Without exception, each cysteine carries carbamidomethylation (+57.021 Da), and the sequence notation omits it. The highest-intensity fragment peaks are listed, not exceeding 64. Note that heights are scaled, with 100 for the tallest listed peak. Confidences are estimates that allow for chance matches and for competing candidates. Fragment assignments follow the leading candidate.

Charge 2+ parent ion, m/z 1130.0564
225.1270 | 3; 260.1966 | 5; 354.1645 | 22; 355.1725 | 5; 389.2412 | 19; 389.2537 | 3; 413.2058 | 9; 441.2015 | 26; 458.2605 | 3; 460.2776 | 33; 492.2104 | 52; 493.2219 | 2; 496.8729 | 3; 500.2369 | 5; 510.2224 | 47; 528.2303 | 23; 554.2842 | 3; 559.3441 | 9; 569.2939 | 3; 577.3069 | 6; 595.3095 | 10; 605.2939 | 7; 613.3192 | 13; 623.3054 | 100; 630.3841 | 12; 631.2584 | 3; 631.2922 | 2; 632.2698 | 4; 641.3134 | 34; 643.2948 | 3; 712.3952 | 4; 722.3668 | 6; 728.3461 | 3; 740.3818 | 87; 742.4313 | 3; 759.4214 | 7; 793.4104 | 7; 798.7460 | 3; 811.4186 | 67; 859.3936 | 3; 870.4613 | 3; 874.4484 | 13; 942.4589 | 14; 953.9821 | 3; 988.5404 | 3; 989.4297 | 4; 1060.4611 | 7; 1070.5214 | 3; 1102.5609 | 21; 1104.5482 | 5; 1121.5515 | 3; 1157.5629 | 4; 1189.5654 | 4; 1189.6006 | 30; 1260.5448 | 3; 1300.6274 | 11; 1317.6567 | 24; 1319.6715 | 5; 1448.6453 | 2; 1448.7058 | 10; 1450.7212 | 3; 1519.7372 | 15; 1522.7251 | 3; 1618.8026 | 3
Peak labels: b2 225.1270, y2 260.1966, b3 354.1645, y3 389.2412, a4 413.2058, b4 441.2015, y4 460.2776, a5 500.2369, b5-H2O 510.2224, b5 528.2303, y5 559.3441, y11²⁺ 595.3095, a6 613.3192, b6-H2O 623.3054, y6 630.3841, b6 641.3134, b7-H2O 722.3668, b7 740.3818, y7 759.4214, b8-H2O 793.4104, b8 811.4186, y8 874.4484, b9 942.4589, b10 1070.5214, y10 1102.5609, precursor-NH3²⁺ 1121.5515, b11 1157.5629, y11 1189.6006, y12-NH3 1300.6274, y12 1317.6567, y13 1448.7058, y14 1519.7372, y15 1618.8026
Top candidate: (-17.03)-QLESSIVAMQSDLDEAVAELK
Chance of being right: 0.99
Formula: C96H159N23O37S
Precursor error: -0.2 ppm
Explained intensity: 81%
Backbone bonds with an ion: 17 of 20
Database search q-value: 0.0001
Neutral mass: 2258.098 Da
Order not fixed by the main ion series: Q1-L2, D12-L13, L20-K21

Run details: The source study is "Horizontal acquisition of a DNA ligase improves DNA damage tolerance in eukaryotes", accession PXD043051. The sample was prepared from Adineta vaga. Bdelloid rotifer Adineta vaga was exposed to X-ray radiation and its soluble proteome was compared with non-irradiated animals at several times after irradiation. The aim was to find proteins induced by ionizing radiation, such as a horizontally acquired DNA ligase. Recorded for this sample: material: whole animal soluble protein extract. The digesting enzyme was trypsin. Data acquired on timsTOF Pro.